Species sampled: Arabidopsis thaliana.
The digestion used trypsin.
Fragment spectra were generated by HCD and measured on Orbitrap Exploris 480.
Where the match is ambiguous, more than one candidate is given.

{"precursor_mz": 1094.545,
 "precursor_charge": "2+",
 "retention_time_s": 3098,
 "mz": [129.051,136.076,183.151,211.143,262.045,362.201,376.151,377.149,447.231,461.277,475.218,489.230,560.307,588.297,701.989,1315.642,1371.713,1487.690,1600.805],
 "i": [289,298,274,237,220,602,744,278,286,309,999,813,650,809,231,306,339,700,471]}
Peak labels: 362.20 = y4, 461.28 = y5 +V, 1315.64 = y12, 1487.69 = y14 +AT, 1600.81 = y15 +I, 211.14 = b2 +LP, 489.23 = b4 +YD, 588.30 = b5 +V, 183.15 = a2, 560.31 = a5, 376.15 = internal-PYD, 475.22 = internal-PYDV, 136.08 = immonium Y
Top candidate: LPYDVIATDYDNYALVSGAK
Certainty: probable
Other possibilities: none found
Modified residues: none
Monoisotopic mass: 2187.0736 Da
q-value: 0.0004
Measured neutral mass: 2187.075 Da
Residues the ladder does not order: L1-P2, Y3-D4, A7-T8, D9-L15, S17-K20